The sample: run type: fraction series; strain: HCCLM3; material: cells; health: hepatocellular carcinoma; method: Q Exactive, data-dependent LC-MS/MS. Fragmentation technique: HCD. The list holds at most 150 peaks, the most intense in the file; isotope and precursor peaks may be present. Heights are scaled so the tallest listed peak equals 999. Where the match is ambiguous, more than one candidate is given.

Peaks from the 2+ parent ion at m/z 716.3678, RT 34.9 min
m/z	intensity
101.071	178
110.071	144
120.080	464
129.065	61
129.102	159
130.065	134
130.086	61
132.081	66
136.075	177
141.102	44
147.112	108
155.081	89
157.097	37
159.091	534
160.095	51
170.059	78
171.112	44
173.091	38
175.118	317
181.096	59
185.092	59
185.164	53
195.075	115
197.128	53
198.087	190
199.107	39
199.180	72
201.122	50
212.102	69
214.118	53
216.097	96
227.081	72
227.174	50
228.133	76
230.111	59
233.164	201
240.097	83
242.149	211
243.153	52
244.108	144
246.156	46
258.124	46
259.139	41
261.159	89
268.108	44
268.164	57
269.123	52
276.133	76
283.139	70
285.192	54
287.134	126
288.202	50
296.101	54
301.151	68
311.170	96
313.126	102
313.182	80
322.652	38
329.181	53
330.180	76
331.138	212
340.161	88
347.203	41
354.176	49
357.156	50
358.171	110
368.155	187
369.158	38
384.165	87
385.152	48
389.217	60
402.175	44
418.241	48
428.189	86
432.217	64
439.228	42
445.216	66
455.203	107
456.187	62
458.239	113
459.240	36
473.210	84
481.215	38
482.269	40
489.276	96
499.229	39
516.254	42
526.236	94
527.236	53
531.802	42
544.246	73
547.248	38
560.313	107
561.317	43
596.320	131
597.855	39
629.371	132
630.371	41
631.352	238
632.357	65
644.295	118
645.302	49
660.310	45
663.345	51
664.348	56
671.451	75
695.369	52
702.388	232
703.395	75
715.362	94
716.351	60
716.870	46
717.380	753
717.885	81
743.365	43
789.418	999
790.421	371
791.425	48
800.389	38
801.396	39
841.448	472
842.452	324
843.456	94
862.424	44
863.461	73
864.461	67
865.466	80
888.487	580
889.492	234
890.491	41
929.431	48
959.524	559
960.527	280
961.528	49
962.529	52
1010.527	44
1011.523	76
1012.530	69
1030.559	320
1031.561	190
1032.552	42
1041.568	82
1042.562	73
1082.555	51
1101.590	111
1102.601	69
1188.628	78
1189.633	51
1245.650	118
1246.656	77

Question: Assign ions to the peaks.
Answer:
* 155.081 = AT-H2O internal
* 159.091 = W immonium
* 160.095 = W immonium isotope
* 171.112 = AV internal
* 173.091 = AT internal
* 175.118 = y1
* 198.087 = GSA-H2O internal
* 212.102 = SAA-H2O internal
* 214.118 = AAA internal
* 216.097 = GSA internal
* 230.111 = SAA internal
* 242.149 = AAV internal
* 243.153 = AAV internal isotope
* 244.108 = b2
* 259.139 = y2-NH3
* 287.134 = GSAA internal
* 301.151 = SAAA internal
* 313.126 = b3-H2O
* 329.181 = AAVS internal
* 330.180 = y3-NH3
* 331.138 = b3
* 347.203 = y3
* 384.165 = b4-H2O
* 402.175 = b4
* 418.241 = y4
* 445.216 = a5
* 455.203 = b5-H2O
* 473.210 = b5
* 489.276 = y5
* 516.254 = a6
* 526.236 = b6-H2O
* 527.236 = b6-H2O isotope
* 544.246 = b6
* 560.313 = y6
* 561.317 = y6 isotope
* 631.352 = y7
* 632.357 = y7 isotope
* 702.388 = y8
* 703.395 = y8 isotope
* 789.418 = y9
* 790.421 = y9 isotope
* 791.425 = y9 2nd isotope
* 888.487 = y10
* 889.492 = y10 isotope
* 890.491 = y10 2nd isotope
* 959.524 = y11
* 960.527 = y11 isotope
* 961.528 = y11 2nd isotope
* 962.529 = y11 3rd isotope
* 1030.559 = y12
* 1031.561 = y12 isotope
* 1101.590 = y13
* 1102.601 = y13 isotope
* 1188.628 = y14
* 1189.633 = y14 isotope
* 1245.650 = y15
* 1246.656 = y15 isotope

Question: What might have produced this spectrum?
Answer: WGSAAAVSAAAAAATR [near certain, 99%]

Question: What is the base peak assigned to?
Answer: The signal at m/z 789.418 corresponds to y9, namely the last 9 residues (SAAAAAATR), charge 1+.

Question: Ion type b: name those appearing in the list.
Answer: b2, b3, b4, b5 and b6.